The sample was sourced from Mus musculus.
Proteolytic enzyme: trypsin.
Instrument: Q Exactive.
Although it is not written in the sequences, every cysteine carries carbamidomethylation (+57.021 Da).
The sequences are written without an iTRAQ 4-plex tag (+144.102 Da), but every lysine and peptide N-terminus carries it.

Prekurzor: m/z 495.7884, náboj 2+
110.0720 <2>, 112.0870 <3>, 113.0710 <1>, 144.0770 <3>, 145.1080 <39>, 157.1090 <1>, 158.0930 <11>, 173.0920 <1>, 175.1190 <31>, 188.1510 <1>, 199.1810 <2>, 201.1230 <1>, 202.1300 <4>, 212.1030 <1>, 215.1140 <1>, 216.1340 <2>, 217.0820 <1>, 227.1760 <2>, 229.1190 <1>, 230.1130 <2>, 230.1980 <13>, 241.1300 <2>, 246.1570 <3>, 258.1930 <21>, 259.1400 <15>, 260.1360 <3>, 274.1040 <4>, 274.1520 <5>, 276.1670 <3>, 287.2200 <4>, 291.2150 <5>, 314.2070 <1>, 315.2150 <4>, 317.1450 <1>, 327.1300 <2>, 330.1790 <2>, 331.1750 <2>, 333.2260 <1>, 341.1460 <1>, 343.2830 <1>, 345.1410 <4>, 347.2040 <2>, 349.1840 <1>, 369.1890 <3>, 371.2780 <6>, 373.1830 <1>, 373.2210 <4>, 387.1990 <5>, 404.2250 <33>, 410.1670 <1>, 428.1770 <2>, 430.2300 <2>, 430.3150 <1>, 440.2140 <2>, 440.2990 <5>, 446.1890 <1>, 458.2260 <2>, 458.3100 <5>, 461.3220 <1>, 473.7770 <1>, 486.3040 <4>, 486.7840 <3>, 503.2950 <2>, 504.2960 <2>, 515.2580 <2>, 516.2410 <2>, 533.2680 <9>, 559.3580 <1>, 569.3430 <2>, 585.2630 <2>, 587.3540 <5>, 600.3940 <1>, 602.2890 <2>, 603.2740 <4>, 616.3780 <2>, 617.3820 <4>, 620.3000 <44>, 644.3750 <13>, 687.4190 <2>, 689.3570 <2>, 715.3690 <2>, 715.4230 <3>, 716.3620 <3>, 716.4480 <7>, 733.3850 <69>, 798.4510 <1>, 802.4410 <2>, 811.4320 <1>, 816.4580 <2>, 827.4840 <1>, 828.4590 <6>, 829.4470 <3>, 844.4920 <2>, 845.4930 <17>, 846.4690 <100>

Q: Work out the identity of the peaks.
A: y1 +R = 175.1190; y2 +T = 276.1670; y3 +A = 347.2040; y4 +G = 404.2250; y5 +E = 533.2680; y6 +S = 620.3000; y7 +L = 733.3850; b1 +L = 258.1930; b2 +L = 371.2780; b3 +S = 458.3100; b4 +E = 587.3540; b5 +G = 644.3750; b7 +AT = 816.4580; y1-H2O = 157.1090; y1-NH3 = 158.0930; y2-NH3 = 259.1400; y3-NH3 = 330.1790; y4-NH3 = 387.1990; y5-H2O = 515.2580; y5-NH3 = 516.2410; y6-H2O = 602.2890; y6-NH3 = 603.2740; y7-H2O = 715.3690; y7-NH3 = 716.3620; b3-H2O = 440.2990; b4-H2O = 569.3430; b7-H2O = 798.4510; a1 = 230.1980; a2 = 343.2830; a3 = 430.3150; a4 = 559.3580; a5 = 616.3780; precursor-H2O(2+) = 486.7840; int(AT) = 173.0920; int(LS) = 201.1230; int(GAT-H2O) = 212.1030; int(SE) = 217.0820; int(GAT) = 230.1130; int(SEG) = 274.1040; int(SEGA) = 345.1410; imm. R-NH3 = 112.0870; whole tag = 145.1080

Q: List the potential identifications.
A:
  LLSEGATR (99%)

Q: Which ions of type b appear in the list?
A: b1, b2, b3, b4, b5 and b7.